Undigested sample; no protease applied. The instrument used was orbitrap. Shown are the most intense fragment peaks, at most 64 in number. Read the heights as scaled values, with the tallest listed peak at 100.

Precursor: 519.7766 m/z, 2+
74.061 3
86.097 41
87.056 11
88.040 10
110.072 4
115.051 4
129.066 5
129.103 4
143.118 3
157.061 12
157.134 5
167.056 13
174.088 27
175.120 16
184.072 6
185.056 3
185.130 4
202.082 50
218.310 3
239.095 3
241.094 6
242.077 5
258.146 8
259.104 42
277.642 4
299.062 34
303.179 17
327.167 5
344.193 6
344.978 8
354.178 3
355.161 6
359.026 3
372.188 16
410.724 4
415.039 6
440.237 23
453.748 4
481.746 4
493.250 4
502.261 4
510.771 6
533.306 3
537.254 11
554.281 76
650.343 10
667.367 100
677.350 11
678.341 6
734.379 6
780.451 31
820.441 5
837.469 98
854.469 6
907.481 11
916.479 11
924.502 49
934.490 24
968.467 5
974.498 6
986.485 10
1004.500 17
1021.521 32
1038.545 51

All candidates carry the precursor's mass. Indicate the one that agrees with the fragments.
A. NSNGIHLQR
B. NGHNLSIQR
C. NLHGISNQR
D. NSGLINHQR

Best fit: D

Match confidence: very high, 99%
Peaks accounted for:
86.097  Imm-L/I
87.056  a1
110.072  Imm-H
174.088  a2
175.120  y1
184.072  b2-H2O
185.056  b2-NH3
202.082  b2
241.094  b3-H2O
242.077  b3-NH3
258.146  int. SGL
259.104  b3
277.642  y4(2+)
303.179  y2
344.193  a4
354.178  b4-H2O
355.161  b4-NH3
372.188  b4
410.724  y7-NH3(2+)
440.237  y3
453.748  y8-H2O(2+)
493.250  int. INHQ
510.771  precursor-H2O(2+)
537.254  y4-NH3
554.281  y4
650.343  y5-NH3
667.367  y5
780.451  y6
820.441  y7-NH3
837.469  y7
907.481  y8-NH3
924.502  y8
1038.545  precursor